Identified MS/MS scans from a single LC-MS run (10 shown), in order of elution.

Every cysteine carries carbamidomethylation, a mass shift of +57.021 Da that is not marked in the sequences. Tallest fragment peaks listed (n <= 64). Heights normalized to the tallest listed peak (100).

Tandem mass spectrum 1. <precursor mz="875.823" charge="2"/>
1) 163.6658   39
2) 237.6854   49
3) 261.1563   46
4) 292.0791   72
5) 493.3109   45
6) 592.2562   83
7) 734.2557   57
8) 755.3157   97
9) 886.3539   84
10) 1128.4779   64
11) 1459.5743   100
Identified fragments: 261.1563 (y2) | 592.2562 (y5) | 755.3157 (y6) | 886.3539 (y7) | 1128.4779 (y9) | 1459.5743 (y12) | 292.0791 (b2)
Peptide call: MCDDTNQMYDDTNK
Match probability: 0.90

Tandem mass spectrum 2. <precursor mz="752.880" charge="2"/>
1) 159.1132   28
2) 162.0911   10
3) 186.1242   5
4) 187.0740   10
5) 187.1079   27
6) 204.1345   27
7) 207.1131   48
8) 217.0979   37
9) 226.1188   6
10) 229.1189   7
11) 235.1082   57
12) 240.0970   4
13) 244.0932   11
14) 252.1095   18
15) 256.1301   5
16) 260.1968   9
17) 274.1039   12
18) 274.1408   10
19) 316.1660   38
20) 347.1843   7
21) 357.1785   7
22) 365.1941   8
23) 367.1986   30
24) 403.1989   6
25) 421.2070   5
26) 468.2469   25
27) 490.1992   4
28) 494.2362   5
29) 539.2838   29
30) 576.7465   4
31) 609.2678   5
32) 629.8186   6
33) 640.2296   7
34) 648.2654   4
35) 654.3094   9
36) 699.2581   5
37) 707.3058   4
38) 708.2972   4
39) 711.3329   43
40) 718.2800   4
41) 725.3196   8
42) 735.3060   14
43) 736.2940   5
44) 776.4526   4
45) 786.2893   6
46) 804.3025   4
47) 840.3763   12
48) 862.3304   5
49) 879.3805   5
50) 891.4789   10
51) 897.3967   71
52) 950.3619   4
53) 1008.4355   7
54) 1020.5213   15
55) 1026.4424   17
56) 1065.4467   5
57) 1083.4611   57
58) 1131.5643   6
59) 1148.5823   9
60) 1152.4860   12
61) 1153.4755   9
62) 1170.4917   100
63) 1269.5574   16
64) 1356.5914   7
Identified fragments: 260.1968 (y2) | 776.4526 (y7) | 891.4789 (y8) | 1020.5213 (y9) | 1148.5823 (y10) | 229.1189 (b2) | 357.1785 (b3) | 1131.5643 (y10-NH3) | 629.8186 (y11-H2O++)
Peptide call: LDQQEDNTSTILK
Match probability: 0.90
Looks chimeric with: FSVSGEGEGDATYGK (2+), giving 204.1345 (y2) | 235.1082 (b2) | 367.1986 (y3) | 421.2070 (b4) | 468.2469 (y4) | 539.2838 (y5) | 654.3094 (y6) | 711.3329 (y7) | 840.3763 (y8) | 897.3967 (y9) | 1026.4424 (y10) | 1083.4611 (y11) | 1170.4917 (y12) | 1269.5574 (y13) | 1356.5914 (y14)

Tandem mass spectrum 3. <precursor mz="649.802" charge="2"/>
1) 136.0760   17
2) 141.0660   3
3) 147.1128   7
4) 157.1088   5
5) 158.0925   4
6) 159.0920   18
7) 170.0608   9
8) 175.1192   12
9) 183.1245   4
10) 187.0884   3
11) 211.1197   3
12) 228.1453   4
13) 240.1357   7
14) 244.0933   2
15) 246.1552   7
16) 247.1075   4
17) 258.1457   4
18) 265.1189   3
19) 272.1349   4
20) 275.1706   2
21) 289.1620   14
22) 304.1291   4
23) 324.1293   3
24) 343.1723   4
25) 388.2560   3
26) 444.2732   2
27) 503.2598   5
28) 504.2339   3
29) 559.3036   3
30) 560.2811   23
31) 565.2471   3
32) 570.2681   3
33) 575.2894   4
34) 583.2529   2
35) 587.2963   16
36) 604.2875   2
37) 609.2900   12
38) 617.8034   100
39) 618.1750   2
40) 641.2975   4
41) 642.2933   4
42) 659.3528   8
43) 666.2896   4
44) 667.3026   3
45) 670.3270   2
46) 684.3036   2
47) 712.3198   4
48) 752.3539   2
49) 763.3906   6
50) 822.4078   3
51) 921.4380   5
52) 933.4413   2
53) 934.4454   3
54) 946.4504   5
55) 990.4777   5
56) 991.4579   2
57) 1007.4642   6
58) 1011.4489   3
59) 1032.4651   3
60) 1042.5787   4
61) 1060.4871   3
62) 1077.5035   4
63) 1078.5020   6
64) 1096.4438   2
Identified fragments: 175.1192 (y1) | 289.1620 (y2) | 228.1453 (b2) | 587.2963 (b5) | 157.1088 (y1-H2O) | 158.0925 (y1-NH3) | 272.1349 (y2-NH3) | 1007.4642 (y8-CH4SO) | 1078.5020 (y9-CH4SO) | 211.1197 (b2-NH3) | 570.2681 (b5-NH3) | 670.3270 (b6-CH4SO) | 1060.4871 (b9-CH4SO) | 559.3036 (a5) | 617.8034 (precursor-CH4SO++)
Peptide call: RAPFDM[+15.9949]FENR
Match probability: 0.90

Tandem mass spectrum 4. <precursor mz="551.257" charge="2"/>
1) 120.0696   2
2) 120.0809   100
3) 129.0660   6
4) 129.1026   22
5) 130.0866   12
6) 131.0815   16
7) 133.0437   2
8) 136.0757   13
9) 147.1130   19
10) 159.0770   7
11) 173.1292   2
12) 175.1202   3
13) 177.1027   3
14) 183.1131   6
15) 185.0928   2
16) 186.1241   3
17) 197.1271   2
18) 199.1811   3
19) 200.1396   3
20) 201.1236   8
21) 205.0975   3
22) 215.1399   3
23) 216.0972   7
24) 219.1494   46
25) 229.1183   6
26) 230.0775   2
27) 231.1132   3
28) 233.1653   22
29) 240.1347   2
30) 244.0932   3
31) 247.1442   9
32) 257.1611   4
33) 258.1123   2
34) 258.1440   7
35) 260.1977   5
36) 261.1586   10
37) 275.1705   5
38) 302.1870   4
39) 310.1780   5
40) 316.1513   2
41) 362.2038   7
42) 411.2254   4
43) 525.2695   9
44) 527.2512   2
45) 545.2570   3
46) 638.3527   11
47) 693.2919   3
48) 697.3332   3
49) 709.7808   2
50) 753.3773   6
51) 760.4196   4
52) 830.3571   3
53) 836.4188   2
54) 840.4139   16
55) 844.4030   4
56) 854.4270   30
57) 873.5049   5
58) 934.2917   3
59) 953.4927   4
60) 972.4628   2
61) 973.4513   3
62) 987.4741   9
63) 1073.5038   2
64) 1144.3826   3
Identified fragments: 147.1130 (y1) | 260.1977 (y2) | 697.3332 (y5) | 844.4030 (y6) | 973.4513 (y7) | 129.0660 (b2) | 258.1123 (b3) | 129.1026 (y1-H2O) | 130.0866 (y1-NH3) | 120.0809 (imm F) | 133.0437 (imm C(cam)) | 136.0757 (imm Y)
Peptide call: GAEFCNYIK
Match probability: 0.98
Looks chimeric with: IFSDIYTNK (2+), giving 261.1586 (b2) | 362.2038 (y3) | 525.2695 (y4) | 638.3527 (y5) | 753.3773 (y6) | 840.4139 (b7) | 987.4741 (y8)

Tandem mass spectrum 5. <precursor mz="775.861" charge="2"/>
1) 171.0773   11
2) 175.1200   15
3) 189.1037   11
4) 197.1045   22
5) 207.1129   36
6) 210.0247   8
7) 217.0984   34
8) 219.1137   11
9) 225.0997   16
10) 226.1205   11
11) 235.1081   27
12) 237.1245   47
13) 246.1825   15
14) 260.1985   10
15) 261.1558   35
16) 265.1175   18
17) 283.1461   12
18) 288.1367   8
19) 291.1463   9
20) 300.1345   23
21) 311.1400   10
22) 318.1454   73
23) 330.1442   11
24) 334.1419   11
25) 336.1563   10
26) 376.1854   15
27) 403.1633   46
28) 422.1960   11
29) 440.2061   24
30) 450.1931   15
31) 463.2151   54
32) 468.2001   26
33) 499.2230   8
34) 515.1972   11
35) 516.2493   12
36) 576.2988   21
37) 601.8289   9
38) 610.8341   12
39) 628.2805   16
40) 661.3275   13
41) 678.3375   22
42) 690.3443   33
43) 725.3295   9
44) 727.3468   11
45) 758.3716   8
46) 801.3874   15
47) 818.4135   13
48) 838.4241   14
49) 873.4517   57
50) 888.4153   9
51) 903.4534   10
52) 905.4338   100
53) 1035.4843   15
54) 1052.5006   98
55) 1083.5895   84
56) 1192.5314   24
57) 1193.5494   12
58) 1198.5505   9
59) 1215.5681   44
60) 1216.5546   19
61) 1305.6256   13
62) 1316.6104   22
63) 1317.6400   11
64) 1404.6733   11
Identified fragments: 261.1558 (y2) | 376.1854 (y3) | 463.2151 (y4) | 576.2988 (y5) | 690.3443 (y6) | 905.4338 (y8) | 1052.5006 (y9) | 1215.5681 (y10) | 1316.6104 (y11) | 235.1081 (b2) | 336.1563 (b3) | 499.2230 (b4) | 888.4153 (y8-NH3) | 1035.4843 (y9-NH3) | 1198.5505 (y10-NH3) | 217.0984 (b2-H2O) | 318.1454 (b3-H2O) | 628.2805 (b5-H2O) | 207.1129 (a2) | 237.1245 (internal-TY-CO) | 265.1175 (internal-TY) | 283.1461 (internal-YF-CO) | 311.1400 (internal-YF) | 330.1442 (internal-SQN)
Peptide call: FSTYFSQNLSDNK
Match probability: 0.99

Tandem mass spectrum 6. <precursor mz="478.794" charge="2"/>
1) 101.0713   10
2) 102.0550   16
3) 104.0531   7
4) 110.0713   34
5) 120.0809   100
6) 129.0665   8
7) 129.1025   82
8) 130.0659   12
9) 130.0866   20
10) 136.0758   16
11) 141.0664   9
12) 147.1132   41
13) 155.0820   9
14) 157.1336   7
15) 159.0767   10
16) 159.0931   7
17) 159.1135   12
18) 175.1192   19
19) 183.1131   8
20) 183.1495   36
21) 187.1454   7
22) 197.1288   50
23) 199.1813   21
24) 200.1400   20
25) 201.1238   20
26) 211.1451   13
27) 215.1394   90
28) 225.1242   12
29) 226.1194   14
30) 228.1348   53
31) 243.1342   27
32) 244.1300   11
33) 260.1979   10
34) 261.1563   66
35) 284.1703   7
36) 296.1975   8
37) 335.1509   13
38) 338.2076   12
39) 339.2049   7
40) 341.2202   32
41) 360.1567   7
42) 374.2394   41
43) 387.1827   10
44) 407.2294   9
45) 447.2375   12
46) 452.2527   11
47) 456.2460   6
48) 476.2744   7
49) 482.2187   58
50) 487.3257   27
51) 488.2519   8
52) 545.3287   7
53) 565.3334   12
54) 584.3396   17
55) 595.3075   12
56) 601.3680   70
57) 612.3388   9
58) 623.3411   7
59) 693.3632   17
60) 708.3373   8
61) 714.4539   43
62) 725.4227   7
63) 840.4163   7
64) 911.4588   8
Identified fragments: 147.1132 (y1) | 261.1563 (y2) | 374.2394 (y3) | 487.3257 (y4) | 601.3680 (y5) | 714.4539 (y6) | 243.1342 (b2) | 129.1025 (y1-H2O) | 130.0866 (y1-NH3) | 244.1300 (y2-NH3) | 584.3396 (y5-NH3) | 225.1242 (b2-H2O) | 338.2076 (b3-H2O) | 452.2527 (b4-H2O) | 565.3334 (b5-H2O) | 102.0550 (a1) | 215.1394 (a2) | 341.2202 (internal-LIN)
Peptide call: ELINLLNK
Match probability: 0.98

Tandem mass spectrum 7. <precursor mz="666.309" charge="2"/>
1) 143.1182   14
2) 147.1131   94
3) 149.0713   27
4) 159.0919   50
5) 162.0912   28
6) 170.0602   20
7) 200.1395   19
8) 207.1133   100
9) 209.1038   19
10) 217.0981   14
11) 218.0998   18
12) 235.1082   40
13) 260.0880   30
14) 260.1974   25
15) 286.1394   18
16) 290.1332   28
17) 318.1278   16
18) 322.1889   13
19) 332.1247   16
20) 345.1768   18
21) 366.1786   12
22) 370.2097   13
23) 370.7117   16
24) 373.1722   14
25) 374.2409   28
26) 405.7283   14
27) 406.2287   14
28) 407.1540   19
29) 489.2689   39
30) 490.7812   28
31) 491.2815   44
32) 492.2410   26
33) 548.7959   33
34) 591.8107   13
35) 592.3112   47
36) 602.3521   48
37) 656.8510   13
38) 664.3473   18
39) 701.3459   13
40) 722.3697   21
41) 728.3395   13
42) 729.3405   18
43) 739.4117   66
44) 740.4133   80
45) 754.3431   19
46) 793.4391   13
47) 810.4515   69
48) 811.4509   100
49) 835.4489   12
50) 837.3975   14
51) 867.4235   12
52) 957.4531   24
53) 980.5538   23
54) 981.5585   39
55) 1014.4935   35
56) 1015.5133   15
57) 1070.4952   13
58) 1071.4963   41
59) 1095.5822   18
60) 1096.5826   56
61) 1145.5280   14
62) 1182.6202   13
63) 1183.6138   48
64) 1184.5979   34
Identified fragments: 147.1131 (y1) | 754.3431 (y6) | 867.4235 (y7) | 1014.4935 (y8) | 1145.5280 (y9) | 318.1278 (b2) | 290.1332 (a2) | 159.0919 (imm W)
Peptide call: WMFLNTDNYK
Match probability: 0.90

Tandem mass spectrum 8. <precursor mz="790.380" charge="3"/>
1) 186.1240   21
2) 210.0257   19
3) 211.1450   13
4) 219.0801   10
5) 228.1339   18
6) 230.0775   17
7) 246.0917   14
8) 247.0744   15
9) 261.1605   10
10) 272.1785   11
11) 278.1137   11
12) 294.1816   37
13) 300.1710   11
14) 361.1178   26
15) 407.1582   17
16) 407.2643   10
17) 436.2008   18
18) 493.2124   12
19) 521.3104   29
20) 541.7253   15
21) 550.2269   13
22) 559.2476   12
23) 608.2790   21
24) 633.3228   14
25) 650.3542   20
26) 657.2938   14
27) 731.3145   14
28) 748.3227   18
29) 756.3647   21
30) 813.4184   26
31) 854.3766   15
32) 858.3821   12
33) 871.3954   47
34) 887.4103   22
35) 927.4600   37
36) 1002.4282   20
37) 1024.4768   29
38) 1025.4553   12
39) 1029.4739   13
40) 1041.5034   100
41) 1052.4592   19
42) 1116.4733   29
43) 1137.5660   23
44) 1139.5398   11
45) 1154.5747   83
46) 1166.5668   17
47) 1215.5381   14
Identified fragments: 294.1816 (y2) | 407.2643 (y3) | 521.3104 (y4) | 261.1605 (y4++) | 650.3542 (y5) | 813.4184 (y6) | 927.4600 (y7) | 1041.5034 (y8) | 1154.5747 (y9) | 230.0775 (b2) | 657.2938 (b6) | 756.3647 (b7) | 871.3954 (b8) | 436.2008 (b8++) | 1002.4282 (b9) | 1116.4733 (b10) | 1215.5381 (b11) | 608.2790 (b11++) | 633.3228 (y5-NH3) | 1024.4768 (y8-NH3) | 1137.5660 (y9-NH3) | 854.3766 (b8-NH3) | 493.2124 (b9-NH3++) | 550.2269 (b10-NH3++) | 1029.4739 (b18-H2O++) | 219.0801 (internal-DM-CO) | 228.1339 (internal-LN) | 246.0917 (internal-MN) | 247.0744 (internal-DM) | 278.1137 (internal-NY) | 361.1178 (internal-DMN) | 407.1582 (internal-NYE)
Peptide call: NDKNQGVDMNVLNNYENLFK
Match probability: 0.99

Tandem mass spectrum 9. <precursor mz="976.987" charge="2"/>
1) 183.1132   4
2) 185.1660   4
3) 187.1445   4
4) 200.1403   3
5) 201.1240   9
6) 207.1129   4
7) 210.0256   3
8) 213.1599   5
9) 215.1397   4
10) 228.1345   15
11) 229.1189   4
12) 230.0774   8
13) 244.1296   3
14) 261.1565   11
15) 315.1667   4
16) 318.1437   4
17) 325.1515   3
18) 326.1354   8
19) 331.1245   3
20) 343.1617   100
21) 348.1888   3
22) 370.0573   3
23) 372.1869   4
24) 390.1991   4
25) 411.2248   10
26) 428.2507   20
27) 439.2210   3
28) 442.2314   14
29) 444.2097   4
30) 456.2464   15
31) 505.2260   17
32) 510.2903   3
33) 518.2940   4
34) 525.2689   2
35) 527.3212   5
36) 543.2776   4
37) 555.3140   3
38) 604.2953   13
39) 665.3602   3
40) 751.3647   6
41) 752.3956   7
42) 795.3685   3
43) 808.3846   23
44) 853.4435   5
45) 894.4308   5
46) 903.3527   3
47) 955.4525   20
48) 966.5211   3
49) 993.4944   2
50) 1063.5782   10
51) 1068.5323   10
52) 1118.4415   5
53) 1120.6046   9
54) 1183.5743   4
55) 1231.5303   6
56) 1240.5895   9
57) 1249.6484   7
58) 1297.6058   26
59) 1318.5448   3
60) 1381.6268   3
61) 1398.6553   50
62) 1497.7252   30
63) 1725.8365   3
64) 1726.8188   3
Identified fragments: 261.1565 (y2) | 390.1991 (y3) | 505.2260 (y4) | 604.2953 (y5) | 751.3647 (y6) | 808.3846 (y7) | 955.4525 (y8) | 1068.5323 (y9) | 1183.5743 (y10) | 1240.5895 (y11) | 1297.6058 (y12) | 1398.6553 (y13) | 1497.7252 (y14) | 1725.8365 (y16) | 228.1345 (b2) | 343.1617 (b3) | 456.2464 (b4) | 555.3140 (b5) | 244.1296 (y2-NH3) | 372.1869 (y3-H2O) | 1381.6268 (y13-NH3) | 325.1515 (b3-H2O) | 326.1354 (b3-NH3) | 439.2210 (b4-NH3) | 752.3956 (b8-H2O) | 200.1403 (a2) | 315.1667 (a3) | 428.2507 (a4) | 527.3212 (a5) | 183.1132 (internal-VT-H2O) | 185.1660 (internal-IV-CO) | 201.1240 (internal-VT) | 213.1599 (internal-IV) | 229.1189 (internal-DI) | 230.0774 (internal-ND) | 331.1245 (internal-TGGD) | 442.2314 (internal-NDIV)
Peptide call: LNDIVTGGDIFGFVDENK
Match probability: 0.99
Looks chimeric with: FSDEGTHESQISFTIEGPLTSFGLSNK (3+), giving 348.1888 (y3) | 518.2940 (y5) | 665.3602 (y6) | 853.4435 (y8) | 903.3527 (b8) | 966.5211 (y9) | 1063.5782 (y10) | 1118.4415 (b10) | 1120.6046 (y11) | 1231.5303 (b11) | 1249.6484 (y12)

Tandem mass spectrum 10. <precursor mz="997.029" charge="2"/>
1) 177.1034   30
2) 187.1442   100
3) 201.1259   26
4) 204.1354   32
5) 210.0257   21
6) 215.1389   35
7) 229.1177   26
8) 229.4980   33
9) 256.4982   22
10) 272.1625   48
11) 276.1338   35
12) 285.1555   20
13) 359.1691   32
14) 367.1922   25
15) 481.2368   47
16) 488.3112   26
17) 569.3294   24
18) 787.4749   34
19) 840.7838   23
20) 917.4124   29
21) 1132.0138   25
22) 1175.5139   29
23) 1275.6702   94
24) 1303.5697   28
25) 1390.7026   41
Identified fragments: 488.3112 (y4) | 787.4749 (y6) | 1275.6702 (y10) | 1390.7026 (y11) | 215.1389 (b2) | 272.1625 (b3) | 187.1442 (a2) | 201.1259 (internal-LD-CO) | 229.1177 (internal-LD) | 276.1338 (internal-GFA)
Peptide call: TIGFALDPNNYWIEIVK
Match probability: 0.90

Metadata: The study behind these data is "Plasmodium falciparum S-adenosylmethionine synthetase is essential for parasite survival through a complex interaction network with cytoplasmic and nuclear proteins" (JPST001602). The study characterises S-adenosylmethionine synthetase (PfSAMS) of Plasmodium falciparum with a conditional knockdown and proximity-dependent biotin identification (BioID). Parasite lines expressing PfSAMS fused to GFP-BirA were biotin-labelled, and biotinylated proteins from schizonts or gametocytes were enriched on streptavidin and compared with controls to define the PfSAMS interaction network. Sample conditions: organism: Plasmodium falciparum; strain: NF54; extract: streptavidin pull-down of biotinylated proteins; method: nanoLC-MS/MS Orbitrap Exploris 480 DDA positive mode. The proteins were cleaved with trypsin. Peptides were fragmented with HCD.